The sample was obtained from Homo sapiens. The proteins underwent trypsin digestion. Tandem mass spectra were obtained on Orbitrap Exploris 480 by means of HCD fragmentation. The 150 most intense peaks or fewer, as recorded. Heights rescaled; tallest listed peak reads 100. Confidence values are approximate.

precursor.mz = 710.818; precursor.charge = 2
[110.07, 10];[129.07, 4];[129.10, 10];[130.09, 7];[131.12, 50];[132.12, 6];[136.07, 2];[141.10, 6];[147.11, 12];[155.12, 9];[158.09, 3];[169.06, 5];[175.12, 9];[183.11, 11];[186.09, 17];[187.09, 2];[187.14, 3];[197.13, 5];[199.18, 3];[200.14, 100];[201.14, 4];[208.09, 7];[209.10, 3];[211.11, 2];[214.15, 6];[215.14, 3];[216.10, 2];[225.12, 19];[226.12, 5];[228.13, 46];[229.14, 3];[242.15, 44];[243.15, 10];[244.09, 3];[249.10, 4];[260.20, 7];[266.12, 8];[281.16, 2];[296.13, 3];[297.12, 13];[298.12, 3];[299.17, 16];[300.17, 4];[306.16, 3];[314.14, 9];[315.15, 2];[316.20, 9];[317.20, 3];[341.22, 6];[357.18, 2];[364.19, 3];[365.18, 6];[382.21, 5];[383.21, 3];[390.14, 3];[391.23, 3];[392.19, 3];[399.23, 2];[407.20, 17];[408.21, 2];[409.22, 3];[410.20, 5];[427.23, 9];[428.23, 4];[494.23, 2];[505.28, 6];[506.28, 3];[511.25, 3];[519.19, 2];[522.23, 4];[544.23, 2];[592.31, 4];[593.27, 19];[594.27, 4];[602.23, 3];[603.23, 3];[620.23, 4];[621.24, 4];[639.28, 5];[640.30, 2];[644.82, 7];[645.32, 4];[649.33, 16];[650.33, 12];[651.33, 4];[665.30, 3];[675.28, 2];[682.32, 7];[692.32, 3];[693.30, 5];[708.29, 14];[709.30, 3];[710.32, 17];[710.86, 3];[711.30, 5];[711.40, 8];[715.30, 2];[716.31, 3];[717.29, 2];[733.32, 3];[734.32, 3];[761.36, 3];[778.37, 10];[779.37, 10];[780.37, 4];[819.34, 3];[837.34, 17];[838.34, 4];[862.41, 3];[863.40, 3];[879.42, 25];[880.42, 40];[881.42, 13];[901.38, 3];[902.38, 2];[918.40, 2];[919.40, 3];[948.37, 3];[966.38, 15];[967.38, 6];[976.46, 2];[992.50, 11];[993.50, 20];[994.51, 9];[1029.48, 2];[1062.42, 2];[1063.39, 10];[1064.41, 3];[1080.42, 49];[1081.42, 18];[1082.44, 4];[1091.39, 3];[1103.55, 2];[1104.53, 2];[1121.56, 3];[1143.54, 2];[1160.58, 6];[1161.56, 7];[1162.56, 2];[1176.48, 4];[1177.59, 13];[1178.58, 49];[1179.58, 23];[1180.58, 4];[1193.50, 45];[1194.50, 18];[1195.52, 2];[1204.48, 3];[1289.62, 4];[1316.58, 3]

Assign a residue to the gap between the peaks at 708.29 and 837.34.
The distance between the peaks is 129.05, which fits the residue mass of glutamate (E), 129.04.

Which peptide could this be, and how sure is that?
1) NIINEEDADTMR, probability 99%

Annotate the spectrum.
175.12 y_1; 306.16 y_2; 407.20 y_3; 522.23 y_4; 593.27 y_5; 708.29 y_6; 837.34 y_7; 966.38 y_8; 1080.42 y_9; 1193.50 y_10; 228.13 b_2; 341.22 b_3; 158.09 y_1-NH3; 948.37 y_8-H2O; 1063.39 y_9-NH3; 1176.48 y_10-NH3; 211.11 b_2-NH3; 200.14 a_2; 357.18 int INE; 201.14 a_2 M+1; 229.14 b_2 M+1; 594.27 y_5 M+1; 709.30 y_6 M+1; 838.34 y_7 M+1; 967.38 y_8 M+1; 1081.42 y_9 M+1; 1082.44 y_9 M+2; 1194.50 y_10 M+1
Further peaks fit a co-eluting peptide: LQGQITEGSNMIK/2 at m/z 709.86, with 147.11 y_1; 242.15 b_2; 260.20 y_2; 299.17 b_3; 391.23 y_3; 427.23 b_4; 505.28 y_4; 592.31 y_5; 649.33 y_6; 778.37 y_7; 879.42 y_8; 992.50 y_9; 1177.59 y_11